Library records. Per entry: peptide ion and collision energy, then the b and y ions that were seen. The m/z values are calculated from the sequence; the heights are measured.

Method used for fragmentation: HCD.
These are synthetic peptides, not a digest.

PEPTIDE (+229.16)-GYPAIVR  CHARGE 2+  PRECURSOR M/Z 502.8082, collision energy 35
175.119 999 y1
274.187 70 y2
278.184 20 y5++
287.192 150 b1
387.271 20 y3
450.255 420 b2
458.309 20 y4
555.361 200 y5
618.345 859 b4
718.425 40 y6
731.429 599 b5
830.497 170 b6

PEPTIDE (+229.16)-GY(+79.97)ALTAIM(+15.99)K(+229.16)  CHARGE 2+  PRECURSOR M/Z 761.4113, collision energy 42
287.192 500 b1
376.276 999 y1
523.311 80 y2
530.221 629 b2
601.258 799 b3
707.432 120 y4
714.343 679 b4
808.480 90 y5
815.390 360 b5
886.427 589 b6
999.511 340 b7

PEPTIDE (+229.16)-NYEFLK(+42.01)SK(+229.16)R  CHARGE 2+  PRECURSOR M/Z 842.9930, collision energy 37
175.119 569 y1
344.213 999 b1
507.276 300 b2
532.377 70 y2
619.409 180 y3
636.319 669 b3
755.937 150 b8++
783.387 300 b4
789.514 140 y4
896.472 230 b5
902.598 120 y5
1049.667 230 y6
1066.577 200 b6
1153.609 70 b7
1178.709 180 y7
1341.773 90 y8

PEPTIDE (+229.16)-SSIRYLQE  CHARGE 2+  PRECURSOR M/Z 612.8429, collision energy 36
148.060 135 y1
276.119 372 y2
317.202 288 b1
337.213 965 b4++
389.203 51 y3
404.234 440 b2
411.229 34 y6++
418.745 271 b5++
475.287 372 b6++
517.318 508 b3
539.316 999 b7++
552.266 34 y4
673.419 68 b4
708.367 85 y5
821.452 220 y6
836.483 34 b5
908.484 220 y7
949.567 68 b6

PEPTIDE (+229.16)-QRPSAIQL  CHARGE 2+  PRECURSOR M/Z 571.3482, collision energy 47
132.102 695 y1
260.160 217 y2
349.711 825 b4++
358.229 999 b1
385.230 912 b5++
441.772 391 b6++
505.801 174 b7++
514.330 391 b2
628.366 130 y6
698.415 434 b4
769.452 825 b5
882.536 174 b6

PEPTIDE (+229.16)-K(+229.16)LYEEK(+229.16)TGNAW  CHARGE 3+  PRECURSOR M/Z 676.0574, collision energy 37
205.097 378 y1
276.134 108 y2
294.218 432 b1++
350.760 513 b2++
432.291 594 b3++
496.813 459 b4++
561.334 405 b5++
587.428 459 b1
700.512 216 b2
739.963 351 b6++
818.997 567 b8++
863.576 162 b3
876.019 999 b9++
905.504 432 y6
911.538 243 b10++
992.618 378 b4
1034.547 459 y7
1121.661 216 b5
1163.589 324 y8
1326.653 270 y9
1439.737 324 y10

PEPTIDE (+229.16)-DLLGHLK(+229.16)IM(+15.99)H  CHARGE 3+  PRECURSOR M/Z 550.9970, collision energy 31
156.077 999 y1
303.112 187 y2
345.197 125 b1
383.226 312 b5++
416.196 62 y3
439.768 62 b6++
443.773 187 y5++
458.281 62 b2
512.302 62 y6++
571.365 62 b3
618.397 624 b7++
628.387 187 b4
674.939 500 b8++
748.457 375 b9++
765.446 125 b5